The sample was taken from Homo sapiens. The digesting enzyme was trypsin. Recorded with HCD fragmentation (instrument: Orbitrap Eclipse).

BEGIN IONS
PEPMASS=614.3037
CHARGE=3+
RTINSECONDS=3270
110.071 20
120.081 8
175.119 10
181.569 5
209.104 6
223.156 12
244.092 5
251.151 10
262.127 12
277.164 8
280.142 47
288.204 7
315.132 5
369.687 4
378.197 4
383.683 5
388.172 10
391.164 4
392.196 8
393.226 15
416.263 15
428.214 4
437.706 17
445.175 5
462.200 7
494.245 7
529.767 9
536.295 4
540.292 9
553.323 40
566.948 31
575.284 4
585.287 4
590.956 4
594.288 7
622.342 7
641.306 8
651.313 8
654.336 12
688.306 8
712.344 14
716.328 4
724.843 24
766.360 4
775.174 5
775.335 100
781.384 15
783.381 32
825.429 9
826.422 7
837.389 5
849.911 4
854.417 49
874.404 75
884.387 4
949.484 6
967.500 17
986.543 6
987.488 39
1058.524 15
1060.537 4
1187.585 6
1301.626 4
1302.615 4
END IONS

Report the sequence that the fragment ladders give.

From precursor m/z 614.3037 and charge 3+, the neutral mass comes to 1839.889 Da.

y ladder as read from the C-terminus, with water plus a proton (19.018) as the base:
y1 175.119: +156.101 = R
y2 288.204: +113.085 = L/I
y3 416.263: +128.059 = Q
y4 553.323: +137.060 = H
y5 775.335: +222.012 = C(+119.00)
y6 874.404: +99.069 = V
y7 987.488: +113.084 = L/I
y8 1058.524: +71.036 = A
Subtract the last y ion from the whole peptide (MH+): 782.37 = residues left unassigned

b ions read from the N-terminal end; the starting point is a proton (1.007):
b(n) 280.142: +279.135 = residues left unassigned
b(n) 393.226: +113.084 = L/I
b(n) 540.292: +147.066 = F
b(n) 654.336: +114.044 = N
b(n) 783.381: +129.045 = E
b(n) 854.417: +71.036 = A
b(n) 967.500: +113.083 = L/I

What the steps support is <gap 279.135>LFNEALVC[+119.0041]HQLR; they leave the rest open. Leu and Ile weigh the same, so both are written L.

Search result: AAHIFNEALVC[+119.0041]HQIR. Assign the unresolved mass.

AAH accounts for the 279.135 gap (calc. 279.133).
The whole peptide comes to 1839.887 Da, against 1839.889 measured.

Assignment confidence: 0.90
Marked peaks:
imm H	110.071
imm F	120.081
y1	175.119
int. AH	209.104
int. HI-CO	223.156
int. NE	244.092
int. HI	251.151
b3-H2O	262.127
y4++	277.164
b3	280.142
y2	288.204
int. NEA	315.132
b7-NH3++	383.683
y5++	388.172
int. FNE	391.164
b7++	392.196
b4	393.226
y3	416.263
int. NEAL	428.214
y6++	437.706
int. FNEA	462.200
y7++	494.245
y8++	529.767
y4-NH3	536.295
b5	540.292
y4	553.323
y13+++	566.948
y9-H2O++	585.287
y9++	594.288
y10++	651.313
b6	654.336
y11-NH3++	716.328
y11++	724.843
b7-NH3	766.360
y5	775.335
y12++	781.384
b7	783.381
a8	826.422
b8-NH3	837.389
y13++	849.911
b8	854.417
y6	874.404
b9-H2O	949.484
b9	967.500
y7	987.488
y8	1058.524